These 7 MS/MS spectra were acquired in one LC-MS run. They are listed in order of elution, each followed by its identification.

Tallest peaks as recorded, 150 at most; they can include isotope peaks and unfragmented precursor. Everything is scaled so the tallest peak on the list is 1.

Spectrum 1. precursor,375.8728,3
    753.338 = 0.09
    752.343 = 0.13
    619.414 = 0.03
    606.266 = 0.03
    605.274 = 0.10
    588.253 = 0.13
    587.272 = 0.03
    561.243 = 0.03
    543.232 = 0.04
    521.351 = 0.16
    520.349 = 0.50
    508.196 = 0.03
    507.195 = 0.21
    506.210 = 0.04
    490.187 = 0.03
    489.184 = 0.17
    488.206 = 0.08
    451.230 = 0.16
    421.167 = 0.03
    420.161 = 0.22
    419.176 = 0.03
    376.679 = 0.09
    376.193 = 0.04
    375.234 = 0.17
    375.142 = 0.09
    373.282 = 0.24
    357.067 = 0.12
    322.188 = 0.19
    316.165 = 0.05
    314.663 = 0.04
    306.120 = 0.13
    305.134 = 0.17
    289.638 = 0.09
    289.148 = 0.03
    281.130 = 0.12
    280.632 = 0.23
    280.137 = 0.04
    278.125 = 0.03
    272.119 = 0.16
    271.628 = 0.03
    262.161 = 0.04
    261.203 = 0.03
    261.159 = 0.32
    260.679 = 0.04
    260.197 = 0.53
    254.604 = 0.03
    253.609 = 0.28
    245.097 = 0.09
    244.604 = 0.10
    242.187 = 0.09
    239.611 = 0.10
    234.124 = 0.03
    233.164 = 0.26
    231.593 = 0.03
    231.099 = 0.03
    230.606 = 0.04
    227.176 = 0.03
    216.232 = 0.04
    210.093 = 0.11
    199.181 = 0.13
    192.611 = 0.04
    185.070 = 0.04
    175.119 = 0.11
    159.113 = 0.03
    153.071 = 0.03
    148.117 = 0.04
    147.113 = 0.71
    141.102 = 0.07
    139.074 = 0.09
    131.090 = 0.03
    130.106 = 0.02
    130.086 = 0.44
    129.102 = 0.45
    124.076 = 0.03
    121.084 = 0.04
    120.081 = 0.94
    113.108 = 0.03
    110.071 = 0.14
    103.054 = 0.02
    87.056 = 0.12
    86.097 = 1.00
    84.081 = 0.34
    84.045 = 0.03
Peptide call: [-17.0265]-QGHNSVFLIK
Chance of being right: 0.99
Mods: cyclisation to pyroglutamate on the N-terminus
Theoretical neutral mass: 1124.5978 Da
Matched intensity: 68%
Protein's organism: Homo sapiens
What each peak is: {"147.113": "y1 +K", "260.197": "y2 +I", "373.282": "y3 +L", "520.349": "y4 +F", "260.679": "y4++", "619.414": "y5 +V", "306.120": "b3 +[-17.0265]-QGH", "420.161": "b4 +N", "507.195": "b5 +S", "606.266": "b6 +V", "129.102": "y1-H2O", "130.086": "y1-NH3", "242.187": "y2-H2O", "489.184": "b5-H2O", "245.097": "b5-H2O++", "588.253": "b6-H2O", "84.045": "a1", "278.125": "a3", "199.181": "int(LI-CO)", "227.176": "int(LI)", "233.164": "int(FL-CO)", "261.159": "int(FL)", "84.081": "imm K-NH3", "86.097": "imm L/I", "87.056": "imm N", "110.071": "imm H", "120.081": "imm F", "121.084": "imm F iso1", "130.106": "y1-H2O iso1", "131.090": "y1-NH3 iso1", "148.117": "y1 iso1", "261.203": "y2 iso1", "262.161": "int(FL) iso1", "421.167": "b4 iso1", "490.187": "b5-H2O iso1", "508.196": "b5 iso1", "521.351": "y4 iso1"}

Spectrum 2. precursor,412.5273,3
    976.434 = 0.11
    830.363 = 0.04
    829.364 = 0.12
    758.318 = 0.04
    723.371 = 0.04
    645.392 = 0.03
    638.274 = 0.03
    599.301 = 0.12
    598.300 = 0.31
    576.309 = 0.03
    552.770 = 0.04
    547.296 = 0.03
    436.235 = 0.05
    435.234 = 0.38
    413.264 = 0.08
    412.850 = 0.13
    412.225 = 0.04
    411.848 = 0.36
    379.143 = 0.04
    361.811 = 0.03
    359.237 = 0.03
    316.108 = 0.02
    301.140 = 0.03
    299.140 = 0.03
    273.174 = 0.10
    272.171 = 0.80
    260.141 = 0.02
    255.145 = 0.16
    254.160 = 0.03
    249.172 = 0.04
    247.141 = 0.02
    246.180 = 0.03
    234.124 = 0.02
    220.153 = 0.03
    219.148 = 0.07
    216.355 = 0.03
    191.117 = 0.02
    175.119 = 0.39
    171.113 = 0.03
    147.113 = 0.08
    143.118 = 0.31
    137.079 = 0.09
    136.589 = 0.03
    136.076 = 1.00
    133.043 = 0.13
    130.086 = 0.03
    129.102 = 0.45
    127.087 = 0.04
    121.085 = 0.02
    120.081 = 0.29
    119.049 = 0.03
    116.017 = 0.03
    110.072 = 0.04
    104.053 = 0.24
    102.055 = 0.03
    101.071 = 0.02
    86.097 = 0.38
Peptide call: MKFAC[+57.0215]YYPR
Chance of being right: 0.99
Mods: carbamidomethylation on C5
Theoretical neutral mass: 1234.5627 Da
Matched intensity: 63%
What each peak is: {"175.119": "y1 +R", "272.171": "y2 +P", "136.589": "y2++", "435.234": "y3 +Y", "598.300": "y4 +Y", "829.364": "y6 +AC[+57.0215]", "976.434": "y7 +F", "552.770": "y8++ +K", "260.141": "b2 +MK", "638.274": "b5 +FAC[+57.0215]", "254.160": "y2-H2O", "255.145": "y2-NH3", "379.143": "int(FAC[+57.0215])", "104.053": "imm M", "120.081": "imm F", "133.043": "imm C(cam)", "136.076": "imm Y", "121.085": "imm F iso1", "137.079": "imm Y iso1", "273.174": "y2 iso1", "436.235": "y3 iso1", "599.301": "y4 iso1", "830.363": "y6 iso1"}

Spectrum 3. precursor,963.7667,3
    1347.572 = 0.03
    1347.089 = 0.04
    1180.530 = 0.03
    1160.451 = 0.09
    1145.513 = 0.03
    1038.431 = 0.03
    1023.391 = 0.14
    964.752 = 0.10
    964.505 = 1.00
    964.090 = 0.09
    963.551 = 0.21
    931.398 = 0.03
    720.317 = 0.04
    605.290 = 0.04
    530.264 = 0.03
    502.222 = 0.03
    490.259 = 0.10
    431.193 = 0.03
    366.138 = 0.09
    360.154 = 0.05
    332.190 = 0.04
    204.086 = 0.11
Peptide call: VPFDAATLHTSTAM[+15.9949]AAQHGMDDDGTGQK
Chance of being right: 0.90
Mods: oxidation on M14
Theoretical neutral mass: 2888.2705 Da
Matched intensity: 26%
Protein's organism: Homo sapiens
What each peak is: {"332.190": "y3 +GQK", "490.259": "y5 +GT", "605.290": "y6 +D", "720.317": "y7 +D", "1023.391": "y10 +GMD", "1160.451": "y11 +H", "1180.530": "y23++", "1347.089": "y26++ +FDA", "530.264": "b5", "360.154": "int(PFD)", "431.193": "int(PFDA)"}

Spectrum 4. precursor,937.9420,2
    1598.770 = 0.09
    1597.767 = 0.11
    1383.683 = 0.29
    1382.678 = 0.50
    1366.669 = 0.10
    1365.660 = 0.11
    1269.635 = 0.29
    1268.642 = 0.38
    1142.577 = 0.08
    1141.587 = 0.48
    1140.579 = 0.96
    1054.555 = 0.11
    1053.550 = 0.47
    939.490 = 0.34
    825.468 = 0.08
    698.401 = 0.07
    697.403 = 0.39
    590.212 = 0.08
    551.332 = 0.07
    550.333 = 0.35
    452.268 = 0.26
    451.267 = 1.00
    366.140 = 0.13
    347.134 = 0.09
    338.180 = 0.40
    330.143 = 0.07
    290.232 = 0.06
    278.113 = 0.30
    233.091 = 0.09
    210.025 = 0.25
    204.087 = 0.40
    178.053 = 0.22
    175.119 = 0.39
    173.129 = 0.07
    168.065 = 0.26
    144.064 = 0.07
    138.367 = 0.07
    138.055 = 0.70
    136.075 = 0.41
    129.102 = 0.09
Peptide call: YNSQNQSNNQFVLYR
Chance of being right: 0.99
Mods: none
Theoretical neutral mass: 1873.8707 Da
Matched intensity: 73%
Protein's organism: Homo sapiens
What each peak is: {"175.119": "y1 +R", "338.180": "y2 +Y", "451.267": "y3 +L", "550.333": "y4 +V", "697.403": "y5 +F", "825.468": "y6 +Q", "1053.550": "y8 +NN", "1140.579": "y9 +S", "1268.642": "y10 +Q", "1382.678": "y11 +N", "1597.767": "y13 +SQ", "278.113": "b2 +YN", "1365.660": "y11-NH3", "347.134": "b3-H2O", "590.212": "b5-NH3", "330.143": "int(NSQ)", "136.075": "imm Y", "452.268": "y3 iso1", "551.332": "y4 iso1", "698.401": "y5 iso1", "1054.555": "y8 iso1", "1141.587": "y9 iso1", "1269.635": "y10 iso1", "1366.669": "y11-NH3 iso1", "1383.683": "y11 iso1", "1598.770": "y13 iso1"}

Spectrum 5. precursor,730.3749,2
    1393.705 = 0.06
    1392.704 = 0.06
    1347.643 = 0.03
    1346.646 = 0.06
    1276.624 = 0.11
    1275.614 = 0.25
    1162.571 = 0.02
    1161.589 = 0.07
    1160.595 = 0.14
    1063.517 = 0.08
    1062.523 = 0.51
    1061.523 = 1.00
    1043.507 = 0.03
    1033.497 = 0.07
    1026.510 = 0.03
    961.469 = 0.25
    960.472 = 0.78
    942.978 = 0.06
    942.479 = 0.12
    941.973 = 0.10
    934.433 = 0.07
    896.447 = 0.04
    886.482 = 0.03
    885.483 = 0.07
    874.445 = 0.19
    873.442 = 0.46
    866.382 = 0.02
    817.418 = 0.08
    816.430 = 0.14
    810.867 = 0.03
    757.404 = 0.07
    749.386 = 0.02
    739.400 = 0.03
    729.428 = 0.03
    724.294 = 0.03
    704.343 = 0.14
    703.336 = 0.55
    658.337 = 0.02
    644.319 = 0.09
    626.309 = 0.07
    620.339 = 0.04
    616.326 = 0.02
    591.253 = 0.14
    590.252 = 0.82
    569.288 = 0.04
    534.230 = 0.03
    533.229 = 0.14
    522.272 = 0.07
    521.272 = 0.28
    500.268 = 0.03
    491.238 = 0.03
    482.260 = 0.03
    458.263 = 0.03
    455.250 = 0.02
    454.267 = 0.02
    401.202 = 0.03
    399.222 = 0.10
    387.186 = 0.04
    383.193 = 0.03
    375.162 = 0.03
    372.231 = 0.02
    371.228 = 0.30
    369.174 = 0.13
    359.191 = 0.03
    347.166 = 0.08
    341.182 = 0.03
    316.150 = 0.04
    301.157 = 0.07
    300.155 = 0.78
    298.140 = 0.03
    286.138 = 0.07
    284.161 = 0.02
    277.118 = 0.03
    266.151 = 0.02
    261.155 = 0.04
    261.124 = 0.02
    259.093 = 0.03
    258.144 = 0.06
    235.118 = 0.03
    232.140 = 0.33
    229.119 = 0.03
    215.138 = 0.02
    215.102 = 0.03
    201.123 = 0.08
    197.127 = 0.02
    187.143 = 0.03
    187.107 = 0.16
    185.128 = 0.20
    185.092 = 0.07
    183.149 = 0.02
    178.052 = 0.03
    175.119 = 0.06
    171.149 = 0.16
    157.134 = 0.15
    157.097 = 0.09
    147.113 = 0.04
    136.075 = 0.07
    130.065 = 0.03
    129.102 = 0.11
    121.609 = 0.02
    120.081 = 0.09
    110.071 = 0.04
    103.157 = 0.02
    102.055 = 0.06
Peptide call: IADVTSGLIGGEDGR
Chance of being right: 0.99
Mods: none
Theoretical neutral mass: 1458.7314 Da
Matched intensity: 75%
Protein's organism: Homo sapiens
What each peak is: {"175.119": "y1 +R", "232.140": "y2 +G", "347.166": "y3 +D", "533.229": "y5 +GE", "590.252": "y6 +G", "703.336": "y7 +I", "873.442": "y9 +GL", "960.472": "y10 +S", "1061.523": "y11 +T", "1160.595": "y12 +V", "1275.614": "y13 +D", "1346.646": "y14 +A", "185.128": "b2 +IA", "300.155": "b3 +D", "399.222": "b4 +V", "500.268": "b5 +T", "644.319": "b7 +SG", "757.404": "b8 +L", "1043.507": "y11-H2O", "482.260": "b5-H2O", "569.288": "b6-H2O", "626.309": "b7-H2O", "739.400": "b8-H2O", "157.134": "a2", "371.228": "a4", "616.326": "a7", "187.107": "int(DV-CO)", "201.123": "int(VT)", "215.102": "int(DV)", "258.144": "int(SGL)", "286.138": "int(ADV)", "298.140": "int(DVT-H2O)", "316.150": "int(DVT)", "359.191": "int(TSGL)", "387.186": "int(ADVT)", "102.055": "imm E", "301.157": "b3 iso1", "372.231": "a4 iso1", "534.230": "y5 iso1", "591.253": "y6 iso1", "704.343": "y7 iso1", "874.445": "y9 iso1", "961.469": "y10 iso1", "1062.523": "y11 iso1", "1063.517": "y11 iso2", "1161.589": "y12 iso1", "1276.624": "y13 iso1", "1347.643": "y14 iso1"}

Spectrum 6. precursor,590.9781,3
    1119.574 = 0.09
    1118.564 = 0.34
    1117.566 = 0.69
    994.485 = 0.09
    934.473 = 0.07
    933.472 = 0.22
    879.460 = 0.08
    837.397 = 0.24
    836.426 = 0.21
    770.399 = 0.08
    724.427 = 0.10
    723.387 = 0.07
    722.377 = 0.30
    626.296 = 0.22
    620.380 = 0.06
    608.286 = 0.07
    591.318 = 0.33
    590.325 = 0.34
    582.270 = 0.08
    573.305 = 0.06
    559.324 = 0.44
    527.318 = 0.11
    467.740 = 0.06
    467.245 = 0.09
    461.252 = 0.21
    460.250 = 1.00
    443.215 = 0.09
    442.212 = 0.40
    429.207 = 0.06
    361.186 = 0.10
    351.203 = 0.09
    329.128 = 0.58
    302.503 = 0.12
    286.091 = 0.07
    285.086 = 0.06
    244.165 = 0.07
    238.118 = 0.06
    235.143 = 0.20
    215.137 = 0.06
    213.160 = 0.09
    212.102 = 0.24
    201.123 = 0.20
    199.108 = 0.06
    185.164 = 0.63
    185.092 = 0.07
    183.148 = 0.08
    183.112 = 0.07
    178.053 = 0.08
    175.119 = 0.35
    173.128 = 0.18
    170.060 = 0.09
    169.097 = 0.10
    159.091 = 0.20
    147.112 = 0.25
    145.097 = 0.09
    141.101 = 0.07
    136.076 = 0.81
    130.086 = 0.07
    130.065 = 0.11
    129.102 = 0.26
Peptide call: VIPAC[+57.0215]LPSPNYVVADR
Chance of being right: 0.99
Mods: carbamidomethylation on C5
Theoretical neutral mass: 1769.9134 Da
Matched intensity: 64%
Protein's organism: Homo sapiens
What each peak is: {"175.119": "y1 +R", "361.186": "y3 +AD", "460.250": "y4 +V", "559.324": "y5 +V", "722.377": "y6 +Y", "836.426": "y7 +N", "933.472": "y8 +P", "467.245": "y8++", "1117.566": "y10 +PS", "213.160": "b2 +VI", "185.164": "a2", "141.101": "int(PA-CO)", "169.097": "int(PA)", "185.092": "int(PS)", "212.102": "int(PN)", "329.128": "int(PAC[+57.0215])", "442.212": "int(IPAC[+57.0215])", "573.305": "int(PNYVV)", "626.296": "int(PAC[+57.0215]LPS)", "136.076": "imm Y", "443.215": "int(IPAC[+57.0215]) iso1", "461.252": "y4 iso1", "723.387": "y6 iso1", "934.473": "y8 iso1", "1118.564": "y10 iso1", "1119.574": "y10 iso2"}

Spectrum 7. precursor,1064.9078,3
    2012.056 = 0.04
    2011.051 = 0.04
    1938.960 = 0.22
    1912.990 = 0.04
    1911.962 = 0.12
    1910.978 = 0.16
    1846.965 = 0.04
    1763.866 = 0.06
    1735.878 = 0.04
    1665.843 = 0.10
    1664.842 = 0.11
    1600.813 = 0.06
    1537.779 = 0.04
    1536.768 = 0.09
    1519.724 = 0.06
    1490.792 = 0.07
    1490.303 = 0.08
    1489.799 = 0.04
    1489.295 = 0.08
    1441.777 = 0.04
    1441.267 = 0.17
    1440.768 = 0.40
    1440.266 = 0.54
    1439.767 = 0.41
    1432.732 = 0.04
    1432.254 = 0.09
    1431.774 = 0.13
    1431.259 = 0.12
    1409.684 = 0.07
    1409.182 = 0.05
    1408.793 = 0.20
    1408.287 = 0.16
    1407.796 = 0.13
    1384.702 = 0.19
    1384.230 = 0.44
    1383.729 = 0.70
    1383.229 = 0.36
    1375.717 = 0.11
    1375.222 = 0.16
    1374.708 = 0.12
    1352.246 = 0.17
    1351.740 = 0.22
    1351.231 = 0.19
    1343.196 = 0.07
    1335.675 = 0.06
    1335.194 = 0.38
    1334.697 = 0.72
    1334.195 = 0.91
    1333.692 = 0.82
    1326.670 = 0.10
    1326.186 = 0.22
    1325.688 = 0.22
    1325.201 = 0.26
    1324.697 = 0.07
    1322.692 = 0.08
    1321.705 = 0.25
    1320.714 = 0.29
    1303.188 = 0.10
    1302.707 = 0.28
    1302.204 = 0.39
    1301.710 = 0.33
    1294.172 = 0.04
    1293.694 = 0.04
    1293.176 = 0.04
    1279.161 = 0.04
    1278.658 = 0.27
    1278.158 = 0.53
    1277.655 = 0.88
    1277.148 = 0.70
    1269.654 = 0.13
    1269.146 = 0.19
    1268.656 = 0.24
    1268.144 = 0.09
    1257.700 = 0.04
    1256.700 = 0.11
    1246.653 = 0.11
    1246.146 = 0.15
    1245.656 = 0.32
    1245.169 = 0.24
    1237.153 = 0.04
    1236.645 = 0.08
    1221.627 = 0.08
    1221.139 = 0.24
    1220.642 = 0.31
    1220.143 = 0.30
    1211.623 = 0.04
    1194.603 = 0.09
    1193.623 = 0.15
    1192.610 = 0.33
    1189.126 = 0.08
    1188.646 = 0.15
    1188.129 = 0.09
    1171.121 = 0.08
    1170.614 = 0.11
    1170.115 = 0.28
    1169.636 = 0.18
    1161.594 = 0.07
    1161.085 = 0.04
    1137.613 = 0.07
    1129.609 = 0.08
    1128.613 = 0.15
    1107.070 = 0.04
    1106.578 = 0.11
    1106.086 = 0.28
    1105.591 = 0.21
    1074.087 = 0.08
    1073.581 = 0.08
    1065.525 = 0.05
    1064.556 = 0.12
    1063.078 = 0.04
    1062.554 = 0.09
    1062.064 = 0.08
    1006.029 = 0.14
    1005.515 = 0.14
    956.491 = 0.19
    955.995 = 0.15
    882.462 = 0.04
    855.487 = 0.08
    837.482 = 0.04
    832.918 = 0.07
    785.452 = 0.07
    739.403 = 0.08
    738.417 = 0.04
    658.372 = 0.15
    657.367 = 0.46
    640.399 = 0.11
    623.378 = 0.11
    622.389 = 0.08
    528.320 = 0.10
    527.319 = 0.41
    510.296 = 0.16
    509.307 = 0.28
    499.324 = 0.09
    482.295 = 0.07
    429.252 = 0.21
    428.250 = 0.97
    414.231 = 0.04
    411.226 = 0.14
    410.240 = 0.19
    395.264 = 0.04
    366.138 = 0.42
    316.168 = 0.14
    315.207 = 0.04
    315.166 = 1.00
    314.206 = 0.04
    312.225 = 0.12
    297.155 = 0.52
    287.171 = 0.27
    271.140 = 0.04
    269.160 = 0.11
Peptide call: NTVLVLNTQSLVFVQTDKPM[+15.9949]YKPGQTVR
Chance of being right: 0.99
Mods: oxidation on M20
Theoretical neutral mass: 3191.7013 Da
Matched intensity: 73%
Protein's organism: Homo sapiens
What each peak is: {"657.367": "y6", "785.452": "y7 +K", "1192.610": "y10 +PM[+15.9949]Y", "1320.714": "y11 +K", "1536.768": "y13 +TD", "1664.842": "y14 +Q", "832.918": "y14++", "882.462": "y15++ +V", "1910.978": "y16 +F", "955.995": "y16++", "1005.515": "y17++ +V", "1062.064": "y18++ +L", "1105.591": "y19++ +S", "1169.636": "y20++ +Q", "1220.143": "y21++ +T", "1277.148": "y22++ +N", "1333.692": "y23++ +L", "1383.229": "y24++ +V", "1439.767": "y25++ +L", "1489.295": "y26++ +V", "315.166": "b3 +NTV", "428.250": "b4 +L", "527.319": "b5 +V", "640.399": "b6 +L", "855.487": "b8 +NT", "1268.656": "b22++", "1128.613": "y10-CH4SO", "1256.700": "y11-CH4SO", "1519.724": "y13-NH3", "1846.965": "y16-CH4SO", "1073.581": "y19-CH4SO++", "1137.613": "y20-CH4SO++", "1161.085": "y20-NH3++", "1188.129": "y21-CH4SO++", "1211.623": "y21-NH3++", "1268.144": "y22-H2O++", "1324.697": "y23-H2O++", "1325.201": "y23-NH3++", "1351.231": "y24-CH4SO++", "1374.708": "y24-NH3++", "1431.259": "y25-NH3++", "297.155": "b3-H2O", "410.240": "b4-H2O", "411.226": "b4-NH3", "509.307": "b5-H2O", "510.296": "b5-NH3", "622.389": "b6-H2O", "623.378": "b6-NH3", "837.482": "b8-H2O", "287.171": "a3", "499.324": "a5", "312.225": "int(VLV)", "314.206": "int(TVL)", "316.168": "b3 iso1", "429.252": "b4 iso1", "528.320": "b5 iso1", "658.372": "y6 iso1", "956.491": "y16++ iso1", "1074.087": "y19-CH4SO++ iso1", "1106.086": "y19++ iso1", "1129.609": "y10-CH4SO iso1", "1161.594": "y20-NH3++ iso1", "1193.623": "y10 iso1", "1220.642": "y21++ iso1", "1221.139": "y21++ iso2", "1257.700": "y11-CH4SO iso1", "1277.655": "y22++ iso1", "1278.158": "y22++ iso2", "1278.658": "y22++ iso3", "1334.195": "y23++ iso1", "1334.697": "y23++ iso2", "1335.194": "y23++ iso3", "1351.740": "y24-CH4SO++ iso1", "1352.246": "y24-CH4SO++ iso2", "1375.222": "y24-NH3++ iso1", "1375.717": "y24-NH3++ iso2", "1383.729": "y24++ iso1", "1384.230": "y24++ iso2", "1440.266": "y25++ iso1", "1440.768": "y25++ iso2", "1441.267": "y25++ iso3", "1489.799": "y26++ iso1", "1490.303": "y26++ iso2", "1537.779": "y13 iso1", "1665.843": "y14 iso1"}

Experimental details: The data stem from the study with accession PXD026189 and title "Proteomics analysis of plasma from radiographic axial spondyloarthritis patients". The biological material was derived from Homo sapiens. Sample details: material: depleted plasma; treatment: adalimumab; clinical group: axial spondyloarthritis, responder. The peptides come from proteins digested with trypsin. The instrument was Q Exactive HF.